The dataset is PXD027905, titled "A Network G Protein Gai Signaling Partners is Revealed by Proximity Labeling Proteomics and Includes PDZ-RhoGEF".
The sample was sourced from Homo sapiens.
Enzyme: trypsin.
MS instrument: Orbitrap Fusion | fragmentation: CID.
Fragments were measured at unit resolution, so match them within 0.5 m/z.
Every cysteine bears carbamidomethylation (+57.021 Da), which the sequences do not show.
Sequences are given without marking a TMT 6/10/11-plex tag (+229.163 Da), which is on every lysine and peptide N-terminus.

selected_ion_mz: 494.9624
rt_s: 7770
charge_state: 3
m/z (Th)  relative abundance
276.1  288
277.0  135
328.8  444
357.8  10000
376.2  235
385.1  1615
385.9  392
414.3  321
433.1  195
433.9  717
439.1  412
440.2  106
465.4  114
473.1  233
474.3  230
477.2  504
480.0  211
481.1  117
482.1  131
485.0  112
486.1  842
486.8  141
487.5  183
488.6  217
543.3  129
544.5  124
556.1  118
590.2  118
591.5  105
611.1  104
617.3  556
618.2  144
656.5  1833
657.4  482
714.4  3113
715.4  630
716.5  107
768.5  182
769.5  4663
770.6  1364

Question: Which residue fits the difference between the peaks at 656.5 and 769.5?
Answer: Between the peaks lies a gap of 113.0, matching leucine or isoleucine (L/I), for which the residue mass is 113.1.

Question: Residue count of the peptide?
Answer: 11 residues.

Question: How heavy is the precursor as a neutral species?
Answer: 1481.865 Da, where the mass equals 3 times (m/z − 1.00728).

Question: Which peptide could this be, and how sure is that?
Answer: LTVLIPPEDTR (98%)

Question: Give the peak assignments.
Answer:
276.1 y2
357.8 y6^2
385.1 b5^2
414.3 y7^2
433.9 b6^2
617.3 y5
618.2 y5 isotope
656.5 b4
657.4 b4 isotope
714.4 y6
715.4 y6 isotope
769.5 b5
770.6 b5 isotope